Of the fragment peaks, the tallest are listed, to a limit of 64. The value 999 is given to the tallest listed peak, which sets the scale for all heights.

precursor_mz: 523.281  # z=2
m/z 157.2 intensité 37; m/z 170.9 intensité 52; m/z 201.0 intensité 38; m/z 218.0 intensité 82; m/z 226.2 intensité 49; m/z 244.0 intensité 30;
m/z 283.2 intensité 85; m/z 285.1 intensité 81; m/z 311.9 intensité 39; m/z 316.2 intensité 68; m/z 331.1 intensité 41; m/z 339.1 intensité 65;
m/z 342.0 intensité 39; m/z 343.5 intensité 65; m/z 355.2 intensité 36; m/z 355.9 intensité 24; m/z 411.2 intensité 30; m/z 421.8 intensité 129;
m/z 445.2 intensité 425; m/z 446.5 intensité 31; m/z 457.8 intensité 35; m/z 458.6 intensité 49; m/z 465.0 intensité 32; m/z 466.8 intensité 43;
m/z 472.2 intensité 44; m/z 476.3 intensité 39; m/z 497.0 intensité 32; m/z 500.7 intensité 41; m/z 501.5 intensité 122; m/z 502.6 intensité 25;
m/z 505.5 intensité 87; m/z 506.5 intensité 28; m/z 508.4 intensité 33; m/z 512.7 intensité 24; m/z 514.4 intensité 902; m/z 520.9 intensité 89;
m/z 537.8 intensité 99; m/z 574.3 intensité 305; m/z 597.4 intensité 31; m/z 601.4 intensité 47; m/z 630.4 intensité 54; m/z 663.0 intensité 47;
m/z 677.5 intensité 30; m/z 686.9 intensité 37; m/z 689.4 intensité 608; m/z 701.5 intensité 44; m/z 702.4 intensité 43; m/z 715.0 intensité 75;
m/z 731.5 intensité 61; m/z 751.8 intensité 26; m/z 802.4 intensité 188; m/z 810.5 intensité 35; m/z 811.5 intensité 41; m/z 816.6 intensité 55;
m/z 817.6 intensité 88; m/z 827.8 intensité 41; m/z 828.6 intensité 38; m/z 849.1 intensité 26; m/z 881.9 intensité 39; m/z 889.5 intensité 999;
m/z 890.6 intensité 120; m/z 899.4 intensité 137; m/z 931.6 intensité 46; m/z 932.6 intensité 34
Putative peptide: GVSLDENIAK - 0.99
Intensity explained: 64%
Bonds covered: 7 of 9
Order not shown by the fragments: G1-V2, N7-I8
Explained peaks: 218.0 = y2 | 445.2 = y4 | 574.3 = y5 | 689.4 = y6 | 802.4 = y7 | 889.5 = y8 | 157.2 = b2 | 244.0 = b3 | 472.2 = b5 | 601.4 = b6 | 899.4 = b9 | 226.2 = b3-H2O | 339.1 = b4-H2O | 810.5 = b8-H2O | 811.5 = b8-NH3 | 514.4 = precursor-H2O++ | 890.6 = y8 M+1

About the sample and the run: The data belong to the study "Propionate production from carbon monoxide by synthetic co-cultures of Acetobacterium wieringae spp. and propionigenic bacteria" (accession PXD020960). The study's record names Acetobacterium wieringae and Anaerotignum neopropionicum DSM 3847. The sample: strain: Acetobacterium wieringae strain JM + Anaerotignum neopropionicum DSM 3847; material: cell pellet; treatment: carbon monoxide with 20 mM acetate; medium: basal medium with 1 mM formate, 0.1 g/L yeast extract, 20 mM acetate, CO/N2/CO2 (50:30:20) headspace; time: day 15; extract: SDS lysate, in-gel trypsin digest; fraction: gel slice 4. Enzymatic digestion was performed using trypsin. Setup: LTQ Orbitrap, CID. Fragment tolerance: 0.5 m/z.